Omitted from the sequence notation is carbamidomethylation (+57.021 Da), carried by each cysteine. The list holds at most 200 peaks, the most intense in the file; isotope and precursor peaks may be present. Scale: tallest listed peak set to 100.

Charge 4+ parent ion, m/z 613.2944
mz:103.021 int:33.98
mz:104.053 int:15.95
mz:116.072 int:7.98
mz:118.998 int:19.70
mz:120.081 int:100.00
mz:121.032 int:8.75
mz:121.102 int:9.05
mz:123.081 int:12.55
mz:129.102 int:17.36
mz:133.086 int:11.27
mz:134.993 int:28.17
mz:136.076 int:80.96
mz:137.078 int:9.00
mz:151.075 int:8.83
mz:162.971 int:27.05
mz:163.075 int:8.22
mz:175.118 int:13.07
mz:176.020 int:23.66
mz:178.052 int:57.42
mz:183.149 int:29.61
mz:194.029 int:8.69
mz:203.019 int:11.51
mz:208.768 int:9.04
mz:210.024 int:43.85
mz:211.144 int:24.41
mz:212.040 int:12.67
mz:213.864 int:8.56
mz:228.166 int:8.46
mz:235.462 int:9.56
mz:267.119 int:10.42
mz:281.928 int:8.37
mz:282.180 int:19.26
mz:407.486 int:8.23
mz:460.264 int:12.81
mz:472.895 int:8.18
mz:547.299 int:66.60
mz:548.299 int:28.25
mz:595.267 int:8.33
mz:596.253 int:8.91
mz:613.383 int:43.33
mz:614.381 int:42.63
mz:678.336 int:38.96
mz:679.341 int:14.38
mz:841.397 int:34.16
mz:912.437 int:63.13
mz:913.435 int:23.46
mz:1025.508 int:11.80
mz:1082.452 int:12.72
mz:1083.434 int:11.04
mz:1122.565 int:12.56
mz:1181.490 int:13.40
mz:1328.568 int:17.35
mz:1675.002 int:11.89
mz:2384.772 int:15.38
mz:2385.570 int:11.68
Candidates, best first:
1. LSCKDFDSEVFPIAYMSWVR, probability 90%
PTMs: only the fixed ones | Calculated monoisotopic mass: 2449.1446 Da | Precursor mass error: +1.6 ppm | Protein match: Immunoglobulin heavy variable V15-2 (Ighv15-2, A0A0A6YX72) | Position in protein: 39-58 | Taxon: Mus musculus | Measured neutral mass: 2449.148 Da | Residues whose order the peaks leave open: L1-E9, W18-V19
Fragment ions: 104.053 (imm. M) | 120.081 (imm. F) | 136.076 (imm. Y) | 137.078 (imm. Y iso1) | 175.118 (y1) | 183.149 (internal-PI-CO) | 211.144 (internal-PI) | 282.180 (internal-PIA) | 460.264 (y3) | 547.299 (y4) | 548.299 (y4 iso1) | 678.336 (y5) | 679.341 (y5 iso1) | 841.397 (y6) | 912.437 (y7) | 913.435 (y7 iso1) | 1025.508 (y8) | 1082.452 (b9) | 1122.565 (y9) | 1181.490 (b10) | 1328.568 (b11)

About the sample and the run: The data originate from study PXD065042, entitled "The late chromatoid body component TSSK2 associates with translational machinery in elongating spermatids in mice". The specimen is from Mus musculus. Digestion: trypsin. Fragment spectra were generated by HCD and measured on Q Exactive HF.